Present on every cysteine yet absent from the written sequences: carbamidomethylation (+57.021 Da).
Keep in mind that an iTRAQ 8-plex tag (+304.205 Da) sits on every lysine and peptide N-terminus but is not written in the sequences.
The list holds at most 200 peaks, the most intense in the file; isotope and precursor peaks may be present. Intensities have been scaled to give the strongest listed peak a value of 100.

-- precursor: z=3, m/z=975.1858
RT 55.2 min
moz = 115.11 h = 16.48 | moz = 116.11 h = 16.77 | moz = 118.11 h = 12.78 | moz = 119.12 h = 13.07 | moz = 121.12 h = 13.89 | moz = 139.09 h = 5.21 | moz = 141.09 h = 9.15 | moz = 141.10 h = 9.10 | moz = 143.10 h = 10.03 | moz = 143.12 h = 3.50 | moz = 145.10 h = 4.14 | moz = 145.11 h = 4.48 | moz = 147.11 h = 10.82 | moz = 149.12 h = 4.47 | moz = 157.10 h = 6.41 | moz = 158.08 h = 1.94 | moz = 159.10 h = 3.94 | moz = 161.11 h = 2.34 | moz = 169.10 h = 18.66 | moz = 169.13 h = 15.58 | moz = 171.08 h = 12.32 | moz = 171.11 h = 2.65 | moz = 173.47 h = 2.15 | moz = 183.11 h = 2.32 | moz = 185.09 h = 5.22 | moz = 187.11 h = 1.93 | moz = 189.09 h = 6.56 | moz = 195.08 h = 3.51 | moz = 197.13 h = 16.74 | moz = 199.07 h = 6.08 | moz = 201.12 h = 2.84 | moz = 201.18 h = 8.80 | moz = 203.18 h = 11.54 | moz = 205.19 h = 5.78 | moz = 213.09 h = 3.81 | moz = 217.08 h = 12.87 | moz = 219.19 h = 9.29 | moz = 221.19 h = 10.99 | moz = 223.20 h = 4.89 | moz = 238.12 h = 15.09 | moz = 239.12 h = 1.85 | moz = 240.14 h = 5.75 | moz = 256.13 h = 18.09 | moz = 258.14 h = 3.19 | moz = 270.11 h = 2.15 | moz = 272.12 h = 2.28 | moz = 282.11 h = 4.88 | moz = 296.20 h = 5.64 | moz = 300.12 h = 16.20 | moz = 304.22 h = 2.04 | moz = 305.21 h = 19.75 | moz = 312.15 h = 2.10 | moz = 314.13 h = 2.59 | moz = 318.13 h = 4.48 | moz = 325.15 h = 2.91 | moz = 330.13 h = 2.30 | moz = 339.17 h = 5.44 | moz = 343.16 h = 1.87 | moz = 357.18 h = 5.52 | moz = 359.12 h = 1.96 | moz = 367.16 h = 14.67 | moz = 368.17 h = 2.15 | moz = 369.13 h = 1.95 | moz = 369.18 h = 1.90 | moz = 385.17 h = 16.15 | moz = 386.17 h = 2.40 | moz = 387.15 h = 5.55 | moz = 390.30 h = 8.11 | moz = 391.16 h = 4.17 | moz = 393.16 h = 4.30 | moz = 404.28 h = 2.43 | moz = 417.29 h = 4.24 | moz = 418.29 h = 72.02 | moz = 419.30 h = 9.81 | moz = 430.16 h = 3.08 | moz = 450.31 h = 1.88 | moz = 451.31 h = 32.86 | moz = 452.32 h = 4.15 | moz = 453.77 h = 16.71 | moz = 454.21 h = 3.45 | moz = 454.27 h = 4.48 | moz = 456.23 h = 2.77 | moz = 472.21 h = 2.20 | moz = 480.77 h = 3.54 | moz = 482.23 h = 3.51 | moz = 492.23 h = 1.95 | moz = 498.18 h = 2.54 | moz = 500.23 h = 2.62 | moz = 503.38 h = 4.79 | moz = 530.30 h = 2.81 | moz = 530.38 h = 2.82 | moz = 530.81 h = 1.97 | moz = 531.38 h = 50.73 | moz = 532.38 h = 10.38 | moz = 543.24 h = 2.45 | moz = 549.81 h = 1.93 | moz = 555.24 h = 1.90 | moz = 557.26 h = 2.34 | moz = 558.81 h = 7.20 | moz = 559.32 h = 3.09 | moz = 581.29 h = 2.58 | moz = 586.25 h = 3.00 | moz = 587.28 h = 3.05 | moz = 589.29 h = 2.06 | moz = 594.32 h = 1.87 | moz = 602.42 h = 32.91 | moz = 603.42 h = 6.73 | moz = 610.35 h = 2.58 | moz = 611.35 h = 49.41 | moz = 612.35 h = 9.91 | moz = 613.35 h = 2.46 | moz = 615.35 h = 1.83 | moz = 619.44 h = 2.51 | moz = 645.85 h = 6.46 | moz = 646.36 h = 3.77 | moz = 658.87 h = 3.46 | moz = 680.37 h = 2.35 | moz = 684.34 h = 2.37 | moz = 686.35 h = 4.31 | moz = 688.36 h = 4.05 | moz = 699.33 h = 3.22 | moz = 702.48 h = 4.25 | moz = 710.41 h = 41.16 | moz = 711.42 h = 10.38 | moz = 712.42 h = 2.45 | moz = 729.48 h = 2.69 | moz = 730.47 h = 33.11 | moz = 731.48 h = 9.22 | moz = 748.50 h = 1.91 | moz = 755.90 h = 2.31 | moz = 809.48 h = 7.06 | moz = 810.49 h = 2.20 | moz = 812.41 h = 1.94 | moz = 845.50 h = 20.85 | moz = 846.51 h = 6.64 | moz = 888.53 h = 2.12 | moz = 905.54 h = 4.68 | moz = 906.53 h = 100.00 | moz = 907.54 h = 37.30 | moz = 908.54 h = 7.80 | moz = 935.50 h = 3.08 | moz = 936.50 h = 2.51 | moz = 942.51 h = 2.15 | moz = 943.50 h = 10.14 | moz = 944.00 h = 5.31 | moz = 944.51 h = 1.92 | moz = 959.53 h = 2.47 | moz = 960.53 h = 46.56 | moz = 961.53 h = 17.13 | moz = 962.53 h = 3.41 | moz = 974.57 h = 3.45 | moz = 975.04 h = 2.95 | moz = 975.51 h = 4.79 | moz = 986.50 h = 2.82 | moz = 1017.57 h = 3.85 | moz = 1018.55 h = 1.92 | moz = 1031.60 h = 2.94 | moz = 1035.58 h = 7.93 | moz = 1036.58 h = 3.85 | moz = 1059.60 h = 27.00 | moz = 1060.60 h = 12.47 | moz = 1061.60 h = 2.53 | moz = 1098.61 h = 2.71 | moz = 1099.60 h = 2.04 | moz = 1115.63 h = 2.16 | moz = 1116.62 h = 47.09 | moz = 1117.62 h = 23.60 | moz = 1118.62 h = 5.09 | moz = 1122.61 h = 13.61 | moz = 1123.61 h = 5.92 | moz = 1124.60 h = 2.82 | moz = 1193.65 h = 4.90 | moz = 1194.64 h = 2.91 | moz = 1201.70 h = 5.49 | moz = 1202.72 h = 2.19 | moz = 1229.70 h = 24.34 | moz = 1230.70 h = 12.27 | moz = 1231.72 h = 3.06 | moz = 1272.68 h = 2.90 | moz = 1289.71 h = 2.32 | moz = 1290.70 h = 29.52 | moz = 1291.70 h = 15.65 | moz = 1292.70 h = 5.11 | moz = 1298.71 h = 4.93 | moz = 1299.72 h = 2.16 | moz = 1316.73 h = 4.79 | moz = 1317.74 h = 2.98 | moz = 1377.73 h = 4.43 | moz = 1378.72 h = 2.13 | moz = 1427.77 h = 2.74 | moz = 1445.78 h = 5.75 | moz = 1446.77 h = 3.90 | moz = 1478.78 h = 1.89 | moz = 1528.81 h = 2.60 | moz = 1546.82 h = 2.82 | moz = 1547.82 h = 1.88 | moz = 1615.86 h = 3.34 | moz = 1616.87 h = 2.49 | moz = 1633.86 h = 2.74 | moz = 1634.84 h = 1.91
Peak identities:
y1 451.31
y2 611.35
y3 710.41
y4 809.48
y5 906.53
y5^2 453.77
y6 1035.58
y7 1122.61
y8 1193.65
y9 1290.70
y9^2 645.85
y10 1377.73
y11 1478.78
b1 418.29
b2 531.38
b3 602.42
b4 730.47
b5 845.50
b6 960.53
b7 1059.60
b8 1116.62
b9 1229.70
b10 1316.73
b11 1445.78
b12 1546.82
b13 1633.86
y2-NH3 594.32
y6-H2O 1017.57
y6-NH3 1018.55
y9-H2O 1272.68
y10-H2O^2 680.37
b6-H2O 942.51
b6-NH3 943.50
b8-H2O 1098.61
b10-H2O 1298.71
b11-H2O 1427.77
b12-H2O 1528.81
a1 390.30
a2 503.38
a4 702.48
a7 1031.60
a9 1201.70
internal PA-CO 141.10
internal GL-CO 143.12
internal VG 157.10
internal PA 169.10
internal PV-CO 169.13
internal TS-H2O 171.08
internal GL 171.11
internal LS-H2O 183.11
internal SP 185.09
internal TS 189.09
internal PV 197.13
internal SE-H2O 199.07
internal LS 201.12
internal SE 217.08
internal SPA-H2O 238.12
internal GLS-H2O 240.14
internal SPA 256.13
internal GLS 258.14
internal DVG 272.12
internal PVV 296.20
internal SET-H2O 300.12
internal SEP 314.13
internal SET 318.13
internal N(deam)DV 330.13
internal SPAS 343.16
internal TSPA 357.18
internal QN(deam)D 359.12
internal PASE 385.17
internal N(deam)DVG 387.15
internal AQN(deam)D 430.16
internal PASEP 482.23
internal PASEPV 581.29
tag reporter 115.11
tag reporter 116.11
tag reporter 118.11
tag reporter 119.12
tag reporter 121.12
internal SPA-H2O isotope 239.12
internal PASE isotope 386.17
b1 isotope 419.30
y1 isotope 452.32
y5^2 isotope 454.27
b2 isotope 532.38
b3 isotope 603.42
y2 isotope 612.35
y2 2nd isotope 613.35
y9^2 isotope 646.36
y3 isotope 711.42
y3 2nd isotope 712.42
b4 isotope 731.48
y4 isotope 810.49
b5 isotope 846.51
y5 isotope 907.54
y5 2nd isotope 908.54
b6-NH3 isotope 944.51
b6 isotope 961.53
b6 2nd isotope 962.53
y6 isotope 1036.58
b7 isotope 1060.60
b7 2nd isotope 1061.60
b8-H2O isotope 1099.60
b8 isotope 1117.62
b8 2nd isotope 1118.62
y7 isotope 1123.61
y8 isotope 1194.64
b9 isotope 1230.70
y9 isotope 1291.70
y9 2nd isotope 1292.70
b10-H2O isotope 1299.72
b10 isotope 1317.74
y10 isotope 1378.72
b11 isotope 1446.77
b12 isotope 1547.82
Proposed peptide: IIAQN(deam)DVGLSETSPASEPVVCK
Est. probability: 0.99
Close rivals: none
Mods: deamidation on N5 | Molecular formula: C112[13C]14H211N31[15N]2O43S | Precursor mass error: -3.9 ppm | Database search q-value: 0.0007 | Measured neutral mass: 2922.536 Da | Order not fixed by the main ion series: none

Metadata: This sample is of Sus scrofa domesticus origin. Protease for the digest: trypsin. Recorded with HCD fragmentation (instrument: Orbitrap Fusion).